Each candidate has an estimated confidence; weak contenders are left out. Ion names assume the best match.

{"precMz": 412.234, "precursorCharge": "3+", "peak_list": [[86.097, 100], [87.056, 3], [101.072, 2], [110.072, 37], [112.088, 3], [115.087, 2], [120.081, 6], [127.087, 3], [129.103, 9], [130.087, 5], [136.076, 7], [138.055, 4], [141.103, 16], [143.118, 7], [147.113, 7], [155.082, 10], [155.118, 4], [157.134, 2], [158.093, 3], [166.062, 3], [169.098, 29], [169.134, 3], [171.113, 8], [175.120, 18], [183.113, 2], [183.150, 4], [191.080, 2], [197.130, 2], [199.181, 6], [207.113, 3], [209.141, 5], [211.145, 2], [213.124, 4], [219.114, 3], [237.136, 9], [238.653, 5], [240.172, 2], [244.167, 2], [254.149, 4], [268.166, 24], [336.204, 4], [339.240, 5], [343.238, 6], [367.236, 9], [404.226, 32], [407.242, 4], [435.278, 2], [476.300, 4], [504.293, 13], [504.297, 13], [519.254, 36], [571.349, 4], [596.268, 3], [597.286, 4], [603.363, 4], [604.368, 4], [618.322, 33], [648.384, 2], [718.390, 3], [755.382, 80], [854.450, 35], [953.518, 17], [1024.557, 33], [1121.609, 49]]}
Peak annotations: [(175.120, "y1"), (404.226, "y4"), (519.254, "y5"), (618.322, "y6"), (755.382, "y7"), (854.450, "y8"), (953.518, "y9"), (1024.557, "y10"), (1121.609, "y11"), (211.145, "b2"), (158.093, "y1-17"), (183.150, "a2"), (141.103, "int PA-28"), (143.118, "int AV-28"), (169.098, "int PA"), (171.113, "int AV"), (209.141, "int VH-28"), (237.136, "int VH"), (268.166, "int PAV"), (336.204, "int VVH"), (367.236, "int PAVV"), (407.242, "int AVVH"), (504.293, "int PAVVH"), (603.363, "int PAVVHV"), (86.097, "immonium L/I"), (110.072, "immonium H"), (112.088, "immonium R-17")]
Interpretation: IPAVVHVDGTAR (confident, 99%)
Modified residues: none; Chemical formula: C54H91N17O16; Calculated monoisotopic mass: 1233.6830 Da; Matched intensity: 80%; Order not shown by the fragments: G9-A11

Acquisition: Sample species: Streptomyces rimosus subsp. rimosus. Recorded for this sample: material: cells. Digestion of the proteins employed trypsin. Acquired on Q Exactive HF. These are deconvoluted peaks, so an ion of higher charge, the precursor included, can appear at its 1+ m/z.